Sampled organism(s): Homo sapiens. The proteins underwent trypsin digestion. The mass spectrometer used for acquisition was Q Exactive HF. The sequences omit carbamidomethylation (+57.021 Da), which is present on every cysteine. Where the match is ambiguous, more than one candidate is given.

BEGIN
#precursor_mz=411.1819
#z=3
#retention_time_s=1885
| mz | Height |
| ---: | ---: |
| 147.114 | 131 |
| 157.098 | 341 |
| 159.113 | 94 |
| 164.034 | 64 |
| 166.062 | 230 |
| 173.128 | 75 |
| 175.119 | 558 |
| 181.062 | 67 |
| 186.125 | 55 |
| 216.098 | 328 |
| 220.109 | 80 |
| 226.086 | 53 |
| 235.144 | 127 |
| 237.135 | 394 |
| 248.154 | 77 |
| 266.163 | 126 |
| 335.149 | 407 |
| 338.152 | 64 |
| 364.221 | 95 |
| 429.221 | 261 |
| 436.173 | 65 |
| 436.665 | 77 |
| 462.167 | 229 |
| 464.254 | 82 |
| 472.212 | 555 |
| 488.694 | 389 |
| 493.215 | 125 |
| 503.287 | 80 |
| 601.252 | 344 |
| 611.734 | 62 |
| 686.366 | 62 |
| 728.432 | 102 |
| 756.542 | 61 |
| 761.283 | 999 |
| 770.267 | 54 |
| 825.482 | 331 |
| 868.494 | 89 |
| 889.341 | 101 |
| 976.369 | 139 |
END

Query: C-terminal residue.
The residue is arginine (R).

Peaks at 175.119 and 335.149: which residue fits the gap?
Observed 160.030, residue mass 160.031, matched to cysteine (C) with carbamidomethylation.

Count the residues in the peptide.
The peptide has 10 residues.

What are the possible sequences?
1. GVVSQCEHCR - almost certain

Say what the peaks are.
157.098 [b2] | 175.119 [y1] | 216.098 [SQ internal] | 335.149 [y2] | 436.173 [y6-H2O 2+] | 436.665 [y6-NH3 2+] | 472.212 [y3] | 488.694 [y7 2+] | 601.252 [y4] | 761.283 [y5] | 889.341 [y6] | 976.369 [y7]

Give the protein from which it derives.
Zinc finger MYM-type protein 3 (ZMYM3, Q14202), residues 628 to 637.

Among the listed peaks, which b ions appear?
b2.

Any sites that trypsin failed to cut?
None present.